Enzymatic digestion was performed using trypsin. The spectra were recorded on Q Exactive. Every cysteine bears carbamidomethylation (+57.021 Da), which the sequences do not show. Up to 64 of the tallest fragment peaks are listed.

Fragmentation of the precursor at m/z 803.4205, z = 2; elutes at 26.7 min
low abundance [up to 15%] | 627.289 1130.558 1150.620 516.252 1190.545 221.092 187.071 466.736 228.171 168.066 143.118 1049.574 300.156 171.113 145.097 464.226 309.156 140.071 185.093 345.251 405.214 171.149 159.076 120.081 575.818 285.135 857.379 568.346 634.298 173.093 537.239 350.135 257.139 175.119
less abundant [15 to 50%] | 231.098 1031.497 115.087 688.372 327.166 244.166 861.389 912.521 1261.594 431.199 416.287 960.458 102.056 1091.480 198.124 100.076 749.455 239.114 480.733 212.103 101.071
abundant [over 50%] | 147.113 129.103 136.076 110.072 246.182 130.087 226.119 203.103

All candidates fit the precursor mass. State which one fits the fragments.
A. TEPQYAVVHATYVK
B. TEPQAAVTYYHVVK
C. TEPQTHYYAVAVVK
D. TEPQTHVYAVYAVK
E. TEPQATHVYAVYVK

Selected: C, TEPQTHYYAVAVVK.

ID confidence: 0.99
Fragment matches: 147.113 (y1+); 246.182 (y2+); 345.251 (y3+); 416.287 (y4+); 749.455 (y7+); 912.521 (y8+); 1049.574 (y9+); 1150.620 (y10+); 575.818 (y10++); 688.372 (y12++); 231.098 (b2+); 857.379 (b7+); 1091.480 (b9+); 1190.545 (b10+); 1261.594 (b11+); 129.103 (y1-H2O+); 130.087 (y1-NH3+); 228.171 (y2-H2O+); 537.239 (b9-H2O++); 203.103 (a2+); 300.156 (a3+); 143.118 (int. AV-CO); 171.113 (int. AV); 198.124 (int. PQ-CO); 226.119 (int. PQ); 239.114 (int. TH); 309.156 (int. PQT-H2O); 327.166 (int. PQT); 405.214 (int. YAVA); 464.226 (int. PQTH); 627.289 (int. PQTHY); 101.071 (Imm-Q); 102.056 (Imm-E); 110.072 (Imm-H); 136.076 (Imm-Y)